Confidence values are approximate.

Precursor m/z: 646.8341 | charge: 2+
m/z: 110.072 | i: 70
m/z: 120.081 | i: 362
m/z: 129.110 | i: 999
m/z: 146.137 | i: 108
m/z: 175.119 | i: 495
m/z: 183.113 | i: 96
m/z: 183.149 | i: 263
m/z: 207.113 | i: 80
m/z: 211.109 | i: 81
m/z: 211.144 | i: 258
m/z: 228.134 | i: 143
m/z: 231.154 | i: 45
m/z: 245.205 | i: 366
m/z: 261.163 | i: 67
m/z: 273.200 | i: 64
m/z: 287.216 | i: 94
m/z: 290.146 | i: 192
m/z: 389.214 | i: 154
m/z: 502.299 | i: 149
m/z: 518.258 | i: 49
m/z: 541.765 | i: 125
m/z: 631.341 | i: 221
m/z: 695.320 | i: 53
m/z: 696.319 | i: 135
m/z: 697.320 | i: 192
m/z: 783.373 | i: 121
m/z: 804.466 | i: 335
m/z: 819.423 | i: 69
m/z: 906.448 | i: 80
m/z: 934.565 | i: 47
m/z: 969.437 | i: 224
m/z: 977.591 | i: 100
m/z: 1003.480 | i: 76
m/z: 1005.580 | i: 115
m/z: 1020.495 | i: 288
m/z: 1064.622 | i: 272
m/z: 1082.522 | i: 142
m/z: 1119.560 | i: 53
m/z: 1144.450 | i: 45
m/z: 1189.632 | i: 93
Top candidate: PLIGEHQVEDR (confidence 0.99)
Theoretical neutral mass: 1291.6521 Da
Error: +1.2 ppm
Explained intensity: 28%
Cleavages seen: 6 of 10
From protein: Synapsin-2 (SYN2, Q92777)
Protein's organism: Homo sapiens
Peptide ends: one end was not made by the enzyme
Order not fixed by the main ion series: P1-L2, G4-E5, H6-Q7, V8-E9
Matched peaks: 110.072: immonium H, 175.119: y1, 183.149: a2, 211.144: b2, 290.146: y2, 518.258: y4, 541.765: y9^2+, 783.373: y6, 969.437: y8, 1082.522: y9

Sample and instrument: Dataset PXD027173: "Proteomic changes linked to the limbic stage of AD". Taxonomy: Homo sapiens. Experimental condition: material: brain tissue, entorhinal cortex; clinical group: Alzheimer's disease (Braak stage III-IV); extract: NAS-d3 chemical acetylation, unenriched peptides (global proteome and acetylome). Proteolysis: trypsin. Spectra were recorded on Q Exactive HF using HCD fragmentation.